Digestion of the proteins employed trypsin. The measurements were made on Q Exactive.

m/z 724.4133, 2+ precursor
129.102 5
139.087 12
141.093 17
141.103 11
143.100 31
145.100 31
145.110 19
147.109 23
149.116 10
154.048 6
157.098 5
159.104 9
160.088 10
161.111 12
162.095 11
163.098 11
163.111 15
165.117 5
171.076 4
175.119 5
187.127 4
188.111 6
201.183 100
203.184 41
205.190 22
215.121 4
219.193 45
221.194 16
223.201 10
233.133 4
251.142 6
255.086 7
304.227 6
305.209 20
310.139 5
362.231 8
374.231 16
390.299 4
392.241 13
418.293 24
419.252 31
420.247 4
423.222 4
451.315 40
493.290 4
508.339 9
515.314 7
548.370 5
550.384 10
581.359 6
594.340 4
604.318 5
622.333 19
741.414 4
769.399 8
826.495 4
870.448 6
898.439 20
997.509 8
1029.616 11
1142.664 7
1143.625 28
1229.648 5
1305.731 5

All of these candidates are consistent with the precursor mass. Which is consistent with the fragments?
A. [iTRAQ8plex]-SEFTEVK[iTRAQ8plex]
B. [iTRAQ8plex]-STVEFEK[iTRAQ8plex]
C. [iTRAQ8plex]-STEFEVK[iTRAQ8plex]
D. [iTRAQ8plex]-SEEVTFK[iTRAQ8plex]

It's C: [iTRAQ8plex]-STEFEVK[iTRAQ8plex]. Matched b and y ion counts: 6 for A, 4 for B, 9 for C and 3 for D.

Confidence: 0.99
Identified fragments:
305.209 tag ion
392.241 b1
451.315 y1
493.290 b2
550.384 y2
594.340 a3
604.318 b3-H2O
622.333 b3
769.399 b4
826.495 y4
870.448 a5
898.439 b5
997.509 b6